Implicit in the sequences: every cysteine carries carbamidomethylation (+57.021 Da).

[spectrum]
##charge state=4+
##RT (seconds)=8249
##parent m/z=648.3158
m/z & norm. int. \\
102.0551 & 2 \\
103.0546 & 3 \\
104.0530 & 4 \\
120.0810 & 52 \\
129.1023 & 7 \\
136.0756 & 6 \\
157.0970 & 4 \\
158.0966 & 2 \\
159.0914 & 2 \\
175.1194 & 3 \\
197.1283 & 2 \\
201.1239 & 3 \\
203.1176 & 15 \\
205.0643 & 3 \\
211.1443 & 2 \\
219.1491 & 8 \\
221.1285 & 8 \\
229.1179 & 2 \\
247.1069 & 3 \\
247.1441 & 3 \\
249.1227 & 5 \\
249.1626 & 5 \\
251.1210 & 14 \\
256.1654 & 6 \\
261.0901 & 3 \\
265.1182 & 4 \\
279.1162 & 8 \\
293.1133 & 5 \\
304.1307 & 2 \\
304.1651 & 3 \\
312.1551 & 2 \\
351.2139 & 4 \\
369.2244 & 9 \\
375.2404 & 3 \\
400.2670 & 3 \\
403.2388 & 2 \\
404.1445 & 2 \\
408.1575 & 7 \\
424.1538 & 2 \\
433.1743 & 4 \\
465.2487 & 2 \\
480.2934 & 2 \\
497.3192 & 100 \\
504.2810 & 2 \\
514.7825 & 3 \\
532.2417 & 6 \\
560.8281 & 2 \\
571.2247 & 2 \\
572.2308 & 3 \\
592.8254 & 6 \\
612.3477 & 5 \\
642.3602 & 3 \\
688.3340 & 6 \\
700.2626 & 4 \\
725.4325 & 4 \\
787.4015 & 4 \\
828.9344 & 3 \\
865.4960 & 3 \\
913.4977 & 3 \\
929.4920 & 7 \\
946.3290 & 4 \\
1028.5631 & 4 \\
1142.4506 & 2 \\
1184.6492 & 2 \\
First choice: FMEYEMDLTFVGVVGM[Oxidation]LDPPRK
Confidence: 99%
Theoretical neutral mass: 2589.2317 Da
Intensity explained: 80%
Bonds covered: 13 of 21
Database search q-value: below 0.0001
Protein: Sarcoplasmic/endoplasmic reticulum calcium ATPase 1 (Atp2a1, Q8R429)
Location: 584-605
Explained peaks: 102.0551 (E immonium); 104.0530 (M immonium); 120.0810 (F immonium); 129.1023 (y1-H2O); 136.0756 (Y immonium); 157.0970 (internal-VG); 201.1239 (internal-DL-CO); 205.0643 (internal-GM[Oxidation]); 219.1491 (internal-FV-CO); 221.1285 (internal-TF-CO); 229.1179 (internal-DL); 247.1441 (internal-FV); 249.1227 (internal-TF); 249.1626 (y4^2+); 251.1210 (a2); 256.1654 (internal-VGV); 261.0901 (internal-ME); 265.1182 (internal-EY-CO); 279.1162 (b2); 293.1133 (internal-EY); 304.1307 (internal-VGM[Oxidation]); 304.1651 (internal-FVG); 351.2139 (internal-PPR); 400.2670 (y3); 408.1575 (b3); 424.1538 (internal-MEY); 433.1743 (internal-GM[Oxidation]LD); 465.2487 (y8^2+); 480.2934 (y4-NH3); 497.3192 (y4); 514.7825 (y9^2+); 560.8281 (y11-CH4SO^2+); 571.2247 (b4); 592.8254 (y11^2+); 612.3477 (y5); 642.3602 (y12^2+); 700.2626 (b5); 725.4325 (y6); 929.4920 (y8); 946.3290 (b7); 1028.5631 (y9); 1142.4506 (b9-H2O); 1184.6492 (y11)

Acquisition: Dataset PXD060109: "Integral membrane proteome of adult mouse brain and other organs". The origin of the sample is Mus musculus. Sample conditions: genotype: wild type; material: skeletal muscle; extract: integral membrane fraction (carbonate-extracted); time: adult. Digestion: trypsin.